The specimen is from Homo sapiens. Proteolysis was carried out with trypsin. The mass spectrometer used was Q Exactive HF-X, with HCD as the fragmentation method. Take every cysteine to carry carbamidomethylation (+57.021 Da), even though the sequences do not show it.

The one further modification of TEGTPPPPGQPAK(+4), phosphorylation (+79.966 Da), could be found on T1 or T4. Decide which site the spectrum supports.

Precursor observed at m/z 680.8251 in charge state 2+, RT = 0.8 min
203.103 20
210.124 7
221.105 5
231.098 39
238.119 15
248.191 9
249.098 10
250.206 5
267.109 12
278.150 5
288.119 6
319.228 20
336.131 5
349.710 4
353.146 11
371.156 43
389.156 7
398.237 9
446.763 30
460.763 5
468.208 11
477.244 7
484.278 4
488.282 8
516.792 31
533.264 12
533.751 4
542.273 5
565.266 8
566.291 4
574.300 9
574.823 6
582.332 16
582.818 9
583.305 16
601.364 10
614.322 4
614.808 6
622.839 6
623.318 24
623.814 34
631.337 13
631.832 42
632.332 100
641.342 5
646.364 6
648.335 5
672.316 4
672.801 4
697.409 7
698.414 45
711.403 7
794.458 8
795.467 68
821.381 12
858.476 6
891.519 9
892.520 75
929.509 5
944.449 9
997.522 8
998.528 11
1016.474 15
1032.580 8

The modification sits at T4, so the peptide is TEGT(ph)PPPPGQPAK(+4). Fits T4, not T1: b2 at 231.098 and b3 at 288.119.

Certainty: firm
Fragment assignments:
319.23	y3 +PAK(+4)
601.36	y6 +PGQ
698.41	y7 +P
349.71	y7++
795.47	y8 +P
398.24	y8++
892.52	y9 +P
446.76	y9++
231.10	b2 +TE
288.12	b3 +G
488.28	y10-H3PO4++
1032.58	y11-H3PO4
516.79	y11-H3PO4++
371.16	b4-H3PO4
468.21	b5-H3PO4
565.27	b6-H3PO4
944.45	b10-H3PO4
203.10	a2
631.83	precursor-H3PO4++
672.32	precursor-NH3++
477.24	PPPGQ internal
574.30	PPPPGQ internal